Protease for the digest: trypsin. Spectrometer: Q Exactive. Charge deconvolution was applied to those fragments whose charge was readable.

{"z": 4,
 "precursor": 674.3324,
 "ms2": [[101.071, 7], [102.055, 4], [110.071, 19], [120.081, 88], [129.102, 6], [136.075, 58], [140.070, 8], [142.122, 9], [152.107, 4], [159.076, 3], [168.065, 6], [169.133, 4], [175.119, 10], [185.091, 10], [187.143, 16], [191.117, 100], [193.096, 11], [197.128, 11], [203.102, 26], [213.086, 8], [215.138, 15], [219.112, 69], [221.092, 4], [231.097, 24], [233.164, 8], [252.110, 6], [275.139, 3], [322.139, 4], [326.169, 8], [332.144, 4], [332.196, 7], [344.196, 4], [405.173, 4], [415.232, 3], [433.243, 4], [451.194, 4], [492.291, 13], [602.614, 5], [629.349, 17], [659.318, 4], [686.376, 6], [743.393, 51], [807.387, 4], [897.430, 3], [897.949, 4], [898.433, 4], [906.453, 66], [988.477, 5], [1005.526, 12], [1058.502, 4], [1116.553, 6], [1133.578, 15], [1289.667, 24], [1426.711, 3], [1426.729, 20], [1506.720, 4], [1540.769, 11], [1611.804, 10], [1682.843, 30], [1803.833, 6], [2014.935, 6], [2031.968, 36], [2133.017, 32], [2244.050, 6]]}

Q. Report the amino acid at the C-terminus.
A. Arginine, R.

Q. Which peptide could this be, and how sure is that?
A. AFLTETGYEAANHGVQVYGGHGFIR [0.99]

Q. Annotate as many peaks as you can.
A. y1+ (175.119), y4+ (492.291), y5+ (629.349), y6+ (686.376), y7+ (743.393), y8+ (906.453), y9+ (1005.526), y10+ (1133.578), y12+ (1289.667), y13+ (1426.729), y14+ (1540.769), y15+ (1611.804), y16+ (1682.843), y19+ (2031.968), y20+ (2133.017), b2+ (219.112), b3+ (332.196), b4+ (433.243), y10-NH3+ (1116.553), y19-NH3+ (2014.935), y20-NH3++ (1058.502), y21-H2O+ (2244.050), b4-H2O+ (415.232), a2+ (191.117), internal-TG (159.076), internal-LT-CO (187.143), internal-GY-CO (193.096), internal-LT-H2O (197.128), internal-TE-CO (203.102), internal-TE-H2O (213.086), internal-LT (215.138), internal-GY (221.092), internal-TE (231.097), internal-NH (252.110), internal-TGY (322.139), internal-TET (332.144), immonium Q (101.071), immonium E (102.055), immonium H (110.071), immonium F (120.081), immonium Y (136.075)

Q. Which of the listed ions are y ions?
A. y1, y4, y5, y6, y7, y8, y9, y10, y12, y13, y14, y15, y16, y19 and y20.

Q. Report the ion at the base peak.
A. For m/z 191.117, the assignment is a2+: the first 2 residues (AF), charge 1+, minus CO.